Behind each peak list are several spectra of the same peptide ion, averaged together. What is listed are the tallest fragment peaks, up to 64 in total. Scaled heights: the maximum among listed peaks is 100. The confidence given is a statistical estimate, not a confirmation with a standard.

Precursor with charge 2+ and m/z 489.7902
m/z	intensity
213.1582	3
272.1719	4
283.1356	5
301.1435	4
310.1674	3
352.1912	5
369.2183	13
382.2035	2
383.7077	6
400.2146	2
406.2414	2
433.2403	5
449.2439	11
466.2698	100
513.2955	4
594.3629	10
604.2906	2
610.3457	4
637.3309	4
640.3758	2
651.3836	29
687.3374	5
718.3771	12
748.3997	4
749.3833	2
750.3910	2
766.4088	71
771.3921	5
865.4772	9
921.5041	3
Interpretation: LVDGKPPPR
Probability: 99%
Modifications: none | Formula: C44H75N13O12 | Cleavages seen: 6 of 8
Fragment ions:
mz,ion
213.1582,b2
301.1435,int(DGK)
310.1674,b3-H2O
352.1912,y3-NH3
369.2183,y3
383.7077,y7²⁺
400.2146,int(VDGK)
433.2403,y8²⁺
449.2439,y4-NH3
466.2698,y4
513.2955,b5
594.3629,y5
610.3457,b6
651.3836,y6
748.3997,y7-H2O
749.3833,y7-NH3
766.4088,y7
865.4772,y8

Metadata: Taxonomy: Zea mays. MS/MS fragmentation: CID.